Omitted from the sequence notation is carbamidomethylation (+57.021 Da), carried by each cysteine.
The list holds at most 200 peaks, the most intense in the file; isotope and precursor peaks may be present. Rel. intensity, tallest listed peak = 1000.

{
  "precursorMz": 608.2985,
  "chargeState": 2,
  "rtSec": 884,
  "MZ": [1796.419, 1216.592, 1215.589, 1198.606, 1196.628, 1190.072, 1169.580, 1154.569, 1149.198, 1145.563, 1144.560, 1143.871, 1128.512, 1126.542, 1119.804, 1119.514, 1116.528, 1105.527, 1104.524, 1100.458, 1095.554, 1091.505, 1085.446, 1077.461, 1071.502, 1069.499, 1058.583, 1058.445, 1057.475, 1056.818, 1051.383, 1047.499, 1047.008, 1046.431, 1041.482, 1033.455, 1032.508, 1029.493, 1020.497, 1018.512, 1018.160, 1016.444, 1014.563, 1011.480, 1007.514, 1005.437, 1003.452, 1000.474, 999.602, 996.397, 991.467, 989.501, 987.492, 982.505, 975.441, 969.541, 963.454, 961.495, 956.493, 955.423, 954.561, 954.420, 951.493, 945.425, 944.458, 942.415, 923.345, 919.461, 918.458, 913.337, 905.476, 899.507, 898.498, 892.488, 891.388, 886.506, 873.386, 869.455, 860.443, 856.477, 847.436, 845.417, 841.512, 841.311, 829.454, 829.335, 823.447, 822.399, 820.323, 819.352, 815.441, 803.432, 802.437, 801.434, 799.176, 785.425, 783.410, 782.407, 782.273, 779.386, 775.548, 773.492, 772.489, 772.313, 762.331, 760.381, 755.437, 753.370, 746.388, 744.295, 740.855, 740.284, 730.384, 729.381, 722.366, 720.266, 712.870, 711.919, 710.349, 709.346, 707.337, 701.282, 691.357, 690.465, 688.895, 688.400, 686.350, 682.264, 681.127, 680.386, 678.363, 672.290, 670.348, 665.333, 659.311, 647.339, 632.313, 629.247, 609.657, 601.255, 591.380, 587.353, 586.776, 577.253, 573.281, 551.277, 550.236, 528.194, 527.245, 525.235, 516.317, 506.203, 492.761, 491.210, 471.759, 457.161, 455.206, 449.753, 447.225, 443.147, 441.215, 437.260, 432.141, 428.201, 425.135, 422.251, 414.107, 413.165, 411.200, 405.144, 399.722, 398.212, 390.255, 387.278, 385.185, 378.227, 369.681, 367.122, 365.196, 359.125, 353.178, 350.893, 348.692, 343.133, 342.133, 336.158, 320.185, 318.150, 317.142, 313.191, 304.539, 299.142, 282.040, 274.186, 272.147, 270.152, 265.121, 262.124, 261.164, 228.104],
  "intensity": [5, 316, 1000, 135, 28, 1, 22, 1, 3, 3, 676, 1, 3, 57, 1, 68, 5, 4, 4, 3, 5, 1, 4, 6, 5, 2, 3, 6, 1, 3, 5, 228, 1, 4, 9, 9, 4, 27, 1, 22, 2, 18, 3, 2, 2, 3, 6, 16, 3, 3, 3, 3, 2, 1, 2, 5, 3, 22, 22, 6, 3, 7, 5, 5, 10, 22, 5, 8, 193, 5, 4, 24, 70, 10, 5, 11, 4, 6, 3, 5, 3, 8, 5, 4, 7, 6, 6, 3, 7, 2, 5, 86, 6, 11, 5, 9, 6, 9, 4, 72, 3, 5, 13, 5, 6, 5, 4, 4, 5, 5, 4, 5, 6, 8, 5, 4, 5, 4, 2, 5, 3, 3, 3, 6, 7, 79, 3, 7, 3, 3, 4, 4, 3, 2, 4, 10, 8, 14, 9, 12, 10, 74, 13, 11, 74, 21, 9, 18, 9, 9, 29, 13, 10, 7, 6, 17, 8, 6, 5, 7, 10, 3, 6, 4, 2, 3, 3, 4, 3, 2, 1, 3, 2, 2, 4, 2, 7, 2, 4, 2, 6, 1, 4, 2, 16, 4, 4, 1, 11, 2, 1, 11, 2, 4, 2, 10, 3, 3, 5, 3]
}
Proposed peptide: APEDDTAEIVR
Match probability: 99%
Competing matches: n/a
Precursor error: +3.7 ppm | Backbone bonds with an ion: 10 of 10 | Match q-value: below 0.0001 | Source protein: Uncharacterized protein (L914_05647, W2H5L1) | Taxon: Phytophthora nicotianae | Neutral mass: 1214.582 Da | Stretches of unproven order: none
Ion assignments: 274.186 (y2), 387.278 (y3), 516.317 (y4), 587.353 (y5), 688.400 (y6), 803.432 (y7), 918.458 (y8), 1047.499 (y9), 1144.560 (y10), 413.165 (b4), 528.194 (b5), 629.247 (b6), 829.335 (b8), 942.415 (b9), 1041.482 (b10), 785.425 (y7-H2O), 1029.493 (y9-H2O), 1126.542 (y10-H2O), 682.264 (b7-H2O), 1215.589 (prec), 342.133 (internal PED), 457.161 (internal PEDD), 343.133 (internal PED isotope), 919.461 (y8 isotope), 1145.563 (y10 isotope), 1216.592 (prec isotope)

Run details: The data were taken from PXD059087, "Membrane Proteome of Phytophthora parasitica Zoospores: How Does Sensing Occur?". Sample: Phytophthora nicotianae. Flagella and cell bodies separated, membrane proteins enriched (Mem-PER kit), SDS-PAGE gel bands trypsin-digested, C18 desalted; nanoElute C18 Aurora column, timsTOF Pro, positive DDA-PASEF, PEAKS label-free quantification. The protease used was trypsin. Instrument of acquisition: timsTOF Pro.